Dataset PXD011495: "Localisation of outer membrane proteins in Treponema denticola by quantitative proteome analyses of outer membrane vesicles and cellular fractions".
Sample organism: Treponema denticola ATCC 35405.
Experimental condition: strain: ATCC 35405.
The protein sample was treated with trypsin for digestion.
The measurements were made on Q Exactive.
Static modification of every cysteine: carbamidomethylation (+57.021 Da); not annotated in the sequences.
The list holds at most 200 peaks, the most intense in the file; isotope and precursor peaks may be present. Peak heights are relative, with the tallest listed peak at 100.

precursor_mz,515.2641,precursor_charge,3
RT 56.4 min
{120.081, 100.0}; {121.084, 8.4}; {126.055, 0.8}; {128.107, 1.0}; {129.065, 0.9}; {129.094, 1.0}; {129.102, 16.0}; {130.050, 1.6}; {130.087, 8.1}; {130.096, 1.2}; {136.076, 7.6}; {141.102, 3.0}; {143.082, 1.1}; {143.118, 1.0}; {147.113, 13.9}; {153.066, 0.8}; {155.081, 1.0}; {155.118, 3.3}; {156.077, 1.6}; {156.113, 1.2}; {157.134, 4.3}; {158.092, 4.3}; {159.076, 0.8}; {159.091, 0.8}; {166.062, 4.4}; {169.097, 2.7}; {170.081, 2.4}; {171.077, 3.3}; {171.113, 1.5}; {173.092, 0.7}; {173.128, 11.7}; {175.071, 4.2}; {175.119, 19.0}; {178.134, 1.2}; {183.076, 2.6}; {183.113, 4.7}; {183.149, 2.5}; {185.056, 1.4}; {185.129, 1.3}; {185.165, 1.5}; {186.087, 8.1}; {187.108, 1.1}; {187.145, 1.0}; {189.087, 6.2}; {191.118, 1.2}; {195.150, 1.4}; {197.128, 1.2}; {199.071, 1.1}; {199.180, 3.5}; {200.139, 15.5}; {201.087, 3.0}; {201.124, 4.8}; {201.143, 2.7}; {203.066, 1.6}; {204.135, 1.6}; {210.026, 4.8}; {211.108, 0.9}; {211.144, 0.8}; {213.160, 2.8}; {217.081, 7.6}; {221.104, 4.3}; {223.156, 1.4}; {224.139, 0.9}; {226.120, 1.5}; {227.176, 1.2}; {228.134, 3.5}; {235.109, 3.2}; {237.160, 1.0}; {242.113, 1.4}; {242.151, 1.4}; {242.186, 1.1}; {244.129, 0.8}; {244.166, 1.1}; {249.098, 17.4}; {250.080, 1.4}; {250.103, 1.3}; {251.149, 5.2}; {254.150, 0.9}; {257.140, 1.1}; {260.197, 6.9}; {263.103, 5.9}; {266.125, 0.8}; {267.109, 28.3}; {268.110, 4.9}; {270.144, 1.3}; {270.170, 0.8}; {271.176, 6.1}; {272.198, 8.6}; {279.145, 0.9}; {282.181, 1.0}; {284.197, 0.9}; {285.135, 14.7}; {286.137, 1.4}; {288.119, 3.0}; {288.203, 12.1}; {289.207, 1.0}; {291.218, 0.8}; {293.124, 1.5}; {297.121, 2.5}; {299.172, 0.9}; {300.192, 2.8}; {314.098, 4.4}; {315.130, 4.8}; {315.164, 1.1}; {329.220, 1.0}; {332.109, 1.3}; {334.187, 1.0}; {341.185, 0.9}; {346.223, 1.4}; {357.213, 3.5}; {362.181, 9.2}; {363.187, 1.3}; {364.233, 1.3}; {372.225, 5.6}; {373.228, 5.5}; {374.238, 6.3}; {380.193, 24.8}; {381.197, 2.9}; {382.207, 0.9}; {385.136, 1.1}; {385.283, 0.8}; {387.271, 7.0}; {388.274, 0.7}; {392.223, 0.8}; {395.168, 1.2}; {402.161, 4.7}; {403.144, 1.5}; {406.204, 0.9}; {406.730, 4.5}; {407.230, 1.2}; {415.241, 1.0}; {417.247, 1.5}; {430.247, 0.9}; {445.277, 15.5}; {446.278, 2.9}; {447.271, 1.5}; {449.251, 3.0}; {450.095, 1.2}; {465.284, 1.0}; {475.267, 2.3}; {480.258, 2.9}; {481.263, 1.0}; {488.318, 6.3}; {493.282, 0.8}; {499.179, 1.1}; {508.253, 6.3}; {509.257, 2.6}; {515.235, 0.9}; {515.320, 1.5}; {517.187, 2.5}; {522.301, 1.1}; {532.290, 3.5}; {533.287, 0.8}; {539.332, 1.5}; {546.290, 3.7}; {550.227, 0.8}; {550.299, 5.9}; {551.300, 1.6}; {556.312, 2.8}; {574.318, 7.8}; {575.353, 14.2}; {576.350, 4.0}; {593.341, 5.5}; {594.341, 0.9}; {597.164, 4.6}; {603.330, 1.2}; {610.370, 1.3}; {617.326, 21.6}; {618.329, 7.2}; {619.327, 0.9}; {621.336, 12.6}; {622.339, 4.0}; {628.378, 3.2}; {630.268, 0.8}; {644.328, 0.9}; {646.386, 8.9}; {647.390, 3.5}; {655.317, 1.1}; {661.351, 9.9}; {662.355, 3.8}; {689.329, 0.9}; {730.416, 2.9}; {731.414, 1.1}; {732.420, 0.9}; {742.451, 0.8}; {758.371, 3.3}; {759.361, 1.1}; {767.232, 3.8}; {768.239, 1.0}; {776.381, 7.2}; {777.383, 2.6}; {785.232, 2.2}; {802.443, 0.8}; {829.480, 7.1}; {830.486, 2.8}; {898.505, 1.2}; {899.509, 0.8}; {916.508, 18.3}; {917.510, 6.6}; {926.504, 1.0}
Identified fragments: 147.113 (y1+ +K); 260.197 (y2+ +I); 374.238 (y3+ +N); 445.277 (y4+ +A); 574.318 (y5+ +E); 661.351 (y6+ +S); 776.381 (y7+ +D); 267.109 (b2+ +EH); 380.193 (b3+ +L); 493.282 (b4+ +I); 550.299 (b5+ +G); 621.336 (b6+ +A); 129.102 (y1-H2O+); 130.087 (y1-NH3+); 242.186 (y2-H2O+); 357.213 (y3-NH3+); 556.312 (y5-H2O+); 644.328 (y6-NH3+); 758.371 (y7-H2O+); 249.098 (b2-H2O+); 362.181 (b3-H2O+); 475.267 (b4-H2O+); 532.290 (b5-H2O+); 603.330 (b6-H2O+); 465.284 (a4+); 522.301 (a5+); 593.341 (a6+); 129.065 (int(GA)); 143.118 (int(IG-CO)); 158.092 (int(AN-CO)); 171.113 (int(IG)); 173.092 (int(EA-CO)); 175.071 (int(DS-CO)); 183.076 (int(EA-H2O)); 185.056 (int(DS-H2O)); 186.087 (int(AN)); 189.087 (int(SE-CO)); 199.071 (int(SE-H2O)); 199.180 (int(LI-CO)); 200.139 (int(NI-CO)); 201.087 (int(EA)); 203.066 (int(DS)); 217.081 (int(SE)); 223.156 (int(HL-CO)); 227.176 (int(LI)); 228.134 (int(NI)); 235.109 (int(FD-CO)); 242.151 (int(IGA)); 251.149 (int(HL)); 263.103 (int(FD)); 284.197 (int(LIG)); 288.119 (int(SEA)); 297.121 (int(EAN-H2O)); 299.172 (int(ANI)); 314.098 (int(DSE-H2O)); 315.130 (int(EAN)); 332.109 (int(DSE)); 364.233 (int(HLI)); 402.161 (int(SEAN)); 403.144 (int(DSEA)); 120.081 (imm F); 121.084 (imm F isotope); 201.143 (int(NI-CO) isotope); 250.103 (b2-H2O+ isotope); 268.110 (b2+ isotope); 363.187 (b3-H2O+ isotope); 381.197 (b3+ isotope); 446.278 (y4+ isotope); 551.300 (b5+ isotope); 594.341 (a6+ isotope); 622.339 (b6+ isotope); 662.355 (y6+ isotope); 777.383 (y7+ isotope)
Match: EHLIGAFDSEANIK
Match confidence: very strong, 99%
Mods: none
Formula: C68H106N18O23
Mass error: +1.7 ppm
Explained intensity: 55%
Bonds covered: 12 of 13
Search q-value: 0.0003
Observed mass: 1542.770 Da
Stretches of unproven order: E1-H2